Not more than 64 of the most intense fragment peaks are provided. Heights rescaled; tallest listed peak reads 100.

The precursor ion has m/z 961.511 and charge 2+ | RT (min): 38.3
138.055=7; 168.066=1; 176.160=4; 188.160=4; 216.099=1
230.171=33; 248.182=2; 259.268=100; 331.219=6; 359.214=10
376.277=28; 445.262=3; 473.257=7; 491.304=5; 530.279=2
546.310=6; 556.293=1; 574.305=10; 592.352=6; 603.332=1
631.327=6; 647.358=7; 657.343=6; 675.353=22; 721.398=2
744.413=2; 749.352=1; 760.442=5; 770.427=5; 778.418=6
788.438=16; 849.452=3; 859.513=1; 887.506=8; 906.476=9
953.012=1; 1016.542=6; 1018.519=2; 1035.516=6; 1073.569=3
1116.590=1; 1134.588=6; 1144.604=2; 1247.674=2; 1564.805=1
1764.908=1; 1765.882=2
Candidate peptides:
1. [TMT6plex]-ENTTIVEGAGETDK[TMT6plex] 99%
Matched intensity: 62%
Backbone bonds with an ion: 13 of 13
Protein's organism: Bacillus subtilis
Precursor neutral mass: 1921.007 Da
Explained peaks: whole tag at 230.171 | y1 at 376.277 | b4 at 675.353 | b5 at 788.438 | b3 at 574.305 | b1 at 359.214 | y7 at 906.476 | b6 at 887.506 | b2 at 473.257 | a4 at 647.358 | y3 at 592.352 | a1 at 331.219 | b4-H2O at 657.343 | y8 at 1035.516 | a3 at 546.310 | y9 at 1134.588 | y5 at 778.418 | b7 at 1016.542 | y2 at 491.304 | a5 at 760.442 | b5-H2O at 770.427 | y6 at 849.452 | b8 at 1073.569 | a2 at 445.262 | y10 at 1247.674 | b9 at 1144.604 | y4 at 721.398 | b3-H2O at 556.293 | a6 at 859.513 | internal-NT at 216.099

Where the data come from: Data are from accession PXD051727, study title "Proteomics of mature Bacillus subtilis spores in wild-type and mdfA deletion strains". Species of origin: Bacillus subtilis PY79. Protease used: trypsin. The data come from Orbitrap Fusion.